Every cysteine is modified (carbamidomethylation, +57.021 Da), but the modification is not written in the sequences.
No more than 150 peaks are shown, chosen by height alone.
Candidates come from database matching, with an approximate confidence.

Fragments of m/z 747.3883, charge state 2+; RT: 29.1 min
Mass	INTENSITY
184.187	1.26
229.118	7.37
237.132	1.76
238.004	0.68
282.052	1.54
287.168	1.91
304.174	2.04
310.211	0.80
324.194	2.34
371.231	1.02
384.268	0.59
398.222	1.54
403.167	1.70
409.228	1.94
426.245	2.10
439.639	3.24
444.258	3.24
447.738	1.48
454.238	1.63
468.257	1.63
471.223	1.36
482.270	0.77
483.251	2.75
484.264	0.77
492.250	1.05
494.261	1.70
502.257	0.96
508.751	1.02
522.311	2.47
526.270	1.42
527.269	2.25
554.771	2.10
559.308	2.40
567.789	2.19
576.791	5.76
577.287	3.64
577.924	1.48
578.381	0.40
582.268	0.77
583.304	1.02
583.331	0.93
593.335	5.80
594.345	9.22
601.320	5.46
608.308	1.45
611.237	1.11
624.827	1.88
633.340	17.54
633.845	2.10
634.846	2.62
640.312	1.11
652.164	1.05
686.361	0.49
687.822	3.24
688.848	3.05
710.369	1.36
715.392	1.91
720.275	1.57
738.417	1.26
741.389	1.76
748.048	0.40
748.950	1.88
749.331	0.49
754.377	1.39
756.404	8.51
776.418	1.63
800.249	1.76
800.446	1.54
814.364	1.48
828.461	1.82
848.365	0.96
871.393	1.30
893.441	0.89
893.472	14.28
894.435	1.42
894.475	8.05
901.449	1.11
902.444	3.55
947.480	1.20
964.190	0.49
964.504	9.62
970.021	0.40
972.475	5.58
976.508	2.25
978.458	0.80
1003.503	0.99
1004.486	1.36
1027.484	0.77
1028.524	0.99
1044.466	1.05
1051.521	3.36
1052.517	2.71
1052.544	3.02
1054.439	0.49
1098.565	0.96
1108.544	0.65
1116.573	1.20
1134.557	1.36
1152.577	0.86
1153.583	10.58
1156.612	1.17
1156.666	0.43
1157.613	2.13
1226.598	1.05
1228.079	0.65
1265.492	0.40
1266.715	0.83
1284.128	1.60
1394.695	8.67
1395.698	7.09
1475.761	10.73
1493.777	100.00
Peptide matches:
1. VEITSAHYAAIYR (0.99)
Monoisotopic mass: 1492.7674 Da | Mass error: -3.6 ppm | Bond coverage: 10 of 12 | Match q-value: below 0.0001 | Observed mass: 1492.762 Da | Stretches of unproven order: A10-I11, Y12-R13
Peaks accounted for: p (1493.777), y11(2+) (633.340), y7 (893.472), y8 (964.504), y12 (1394.695), y6 (756.404), y7 13C (894.475), b2 (229.118), y12 13C (1395.698), y5 (593.335), y10(2+) (576.791), b9 (972.475), b6 (601.320), y9 (1051.521), y12-H2O(2+) (688.848), y9 13C (1052.517), y4 (522.311), b3-H2O (324.194), y10-H2O(2+) (567.789), y11(2+) 13C (633.845), y11-NH3(2+) (624.827), y9(2+) (526.270), y10-H2O (1134.557), y8-NH3 (947.480), b11 (1156.612), b8 (901.449), b6-H2O (583.304), y10 (1152.577)

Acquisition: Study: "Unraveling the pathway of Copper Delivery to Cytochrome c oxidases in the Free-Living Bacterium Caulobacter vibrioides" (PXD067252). Source organism: Caulobacter vibrioides NA1000. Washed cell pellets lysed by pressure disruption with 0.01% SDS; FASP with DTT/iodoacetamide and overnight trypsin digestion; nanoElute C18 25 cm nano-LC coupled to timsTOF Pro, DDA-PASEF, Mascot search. Experimental condition: strain: NA1000; material: whole cells. Proteolysis was carried out with trypsin. The experiment used timsTOF Pro as its mass spectrometer.